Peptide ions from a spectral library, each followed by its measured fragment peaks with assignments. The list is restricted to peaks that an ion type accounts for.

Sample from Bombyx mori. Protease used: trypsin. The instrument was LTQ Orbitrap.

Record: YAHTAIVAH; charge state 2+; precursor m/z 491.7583
156.076 10 y1
207.112 5 a2
227.113 10 y2
239.112 3 internal HT
326.181 7 y3
354.155 7 b3-H2O
372.165 20 b3
374.707 100 y7++
401.220 9 y8-H2O++
410.225 6 y8++
439.264 9 y4
473.213 7 b4
510.301 18 y5
526.239 4 b5-H2O
544.248 6 b5
593.338 8 y6-H2O
611.348 39 y6
639.320 4 b6-H2O
657.333 7 b6
730.395 3 y7-H2O
738.388 5 b7-H2O
748.407 11 y7
756.399 9 b7
809.428 19 b8-H2O
827.438 25 b8
Estimated probability: 99%